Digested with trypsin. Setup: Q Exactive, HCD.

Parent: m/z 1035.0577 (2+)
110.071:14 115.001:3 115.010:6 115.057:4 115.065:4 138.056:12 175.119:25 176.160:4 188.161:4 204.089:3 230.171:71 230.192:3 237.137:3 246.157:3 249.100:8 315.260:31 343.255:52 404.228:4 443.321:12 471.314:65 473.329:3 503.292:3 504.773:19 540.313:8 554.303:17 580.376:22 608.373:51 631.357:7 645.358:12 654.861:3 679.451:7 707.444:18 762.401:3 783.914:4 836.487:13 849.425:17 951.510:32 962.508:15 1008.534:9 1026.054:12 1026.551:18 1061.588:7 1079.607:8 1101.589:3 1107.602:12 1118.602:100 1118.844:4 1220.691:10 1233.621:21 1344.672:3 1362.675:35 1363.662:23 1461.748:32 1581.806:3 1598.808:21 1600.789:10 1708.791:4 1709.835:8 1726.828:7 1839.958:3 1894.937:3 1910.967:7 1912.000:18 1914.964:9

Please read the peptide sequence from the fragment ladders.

The neutral mass calculated from the precursor m/z 1035.0577 and charge 2+ is 2068.101 Da.

y ions in order from the C-terminus, measured from water plus a proton (19.018):
y1 175.119: +156.101 = R
y2 246.157: +71.038 = A
y4 404.228: +158.071 = a gap that may be A + S, or G + T (this step gives no order)
y5 503.292: +99.064 = V
y6 631.357: +128.065 = Q
y7 762.401: +131.044 = M
y8 849.425: +87.024 = S
y9 962.508: +113.083 = L/I
y10 1061.588: +99.080 = V
y11 1118.602: +57.014 = G
y12 1233.621: +115.019 = D
y13 1362.675: +129.054 = E
y14 1461.748: +99.073 = V
y15 1598.808: +137.060 = H
Taking the last y ion from MH+ leaves 470.30 = a gap that may be L/I + Q, after taking off the terminal +229.16 (this step gives no order)

b series, read from the N-terminus, beginning at a proton (1.007):
b1 343.255: +342.248 = L/I with the terminal +229.16
b2 471.314: +128.059 = Q
b3 608.373: +137.059 = H
b4 707.444: +99.071 = V
b5 836.487: +129.043 = E
b6 951.510: +115.023 = D
b7 1008.534: +57.024 = G
b8 1107.602: +99.068 = V
b9 1220.691: +113.089 = L/I

Sequence with mass gaps: [TMT6plex]-LQHVEDGVLSMQV[gap 158.071]AR. L is written for L/I.

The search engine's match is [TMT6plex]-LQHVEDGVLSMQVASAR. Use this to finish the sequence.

158.071: AS, 158.069 by calculation
Its calculated mass is 2068.094 Da, and the precursor gives 2068.101.

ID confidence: 99%
Marked peaks:
175.119,y1
246.157,y2
404.228,y4
503.292,y5
631.357,y6
762.401,y7
849.425,y8
962.508,y9
1061.588,y10
1118.602,y11
1233.621,y12
1362.675,y13
1461.748,y14
1598.808,y15
343.255,b1
471.314,b2
608.373,b3
707.444,b4
836.487,b5
951.510,b6
1008.534,b7
1107.602,b8
554.303,b8(2+)
1220.691,b9
783.914,b12(2+)
1101.589,y11-NH3
1344.672,y13-H2O
1709.835,y16-NH3
645.358,b10-H2O(2+)
315.260,a1
443.321,a2
580.376,a3
679.451,a4
1079.607,a8
1026.054,precursor-H2O(2+)
1026.551,precursor-NH3(2+)
237.137,int. HV
110.071,immonium H
230.171,whole tag